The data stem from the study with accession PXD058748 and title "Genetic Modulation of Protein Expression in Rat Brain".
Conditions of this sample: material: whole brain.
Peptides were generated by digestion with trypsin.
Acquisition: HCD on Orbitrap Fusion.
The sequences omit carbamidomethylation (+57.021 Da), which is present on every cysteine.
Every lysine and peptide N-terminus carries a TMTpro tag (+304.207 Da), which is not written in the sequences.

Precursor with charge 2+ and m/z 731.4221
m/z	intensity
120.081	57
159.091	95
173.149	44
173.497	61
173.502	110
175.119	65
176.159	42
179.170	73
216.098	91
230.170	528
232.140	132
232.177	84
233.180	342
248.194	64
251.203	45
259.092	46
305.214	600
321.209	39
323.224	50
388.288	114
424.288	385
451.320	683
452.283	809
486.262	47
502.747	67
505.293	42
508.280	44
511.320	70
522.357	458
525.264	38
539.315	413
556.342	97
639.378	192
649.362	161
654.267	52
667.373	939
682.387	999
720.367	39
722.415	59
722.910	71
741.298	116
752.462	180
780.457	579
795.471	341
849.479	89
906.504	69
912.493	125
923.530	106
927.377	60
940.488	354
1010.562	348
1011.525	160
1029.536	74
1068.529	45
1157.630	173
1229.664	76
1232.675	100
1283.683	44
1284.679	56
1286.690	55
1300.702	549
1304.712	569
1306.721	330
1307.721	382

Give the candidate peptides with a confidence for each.
* FSQICAK 99%

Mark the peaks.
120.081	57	imm(F)
159.091	95	n/a
173.149	44	n/a
173.497	61	n/a
173.502	110	n/a
175.119	65	n/a
176.159	42	n/a
179.170	73	n/a
216.098	91	SQ internal
230.170	528	n/a
232.140	132	n/a
232.177	84	n/a
233.180	342	n/a
248.194	64	n/a
251.203	45	n/a
259.092	46	n/a
305.214	600	intact tag
321.209	39	n/a
323.224	50	n/a
388.288	114	n/a
424.288	385	a1
451.320	683	y1
452.283	809	b1
486.262	47	n/a
502.747	67	n/a
505.293	42	n/a
508.280	44	n/a
511.320	70	a2
522.357	458	y2
525.264	38	n/a
539.315	413	b2
556.342	97	n/a
639.378	192	a3
649.362	161	b3-18
654.267	52	n/a
667.373	939	b3
682.387	999	y3
720.367	39	n/a
722.415	59	precursor-18^2
722.910	71	precursor-17^2
741.298	116	n/a
752.462	180	a4
780.457	579	b4
795.471	341	y4
849.479	89	n/a
906.504	69	y5-17
912.493	125	a5
923.530	106	y5
927.377	60	n/a
940.488	354	b5
1010.562	348	y6
1011.525	160	b6
1029.536	74	n/a
1068.529	45	n/a
1157.630	173	n/a
1229.664	76	n/a
1232.675	100	n/a
1283.683	44	n/a
1284.679	56	n/a
1286.690	55	n/a
1300.702	549	n/a
1304.712	569	n/a
1306.721	330	n/a
1307.721	382	n/a

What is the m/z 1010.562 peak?
It is y6 at m/z 1010.562: the last 6 residues (SQICAK), charge 1+.

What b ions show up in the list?
b1, b2, b3, b4, b5 and b6.

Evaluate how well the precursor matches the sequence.
Calc. m/z 731.4226, error -0.7 ppm.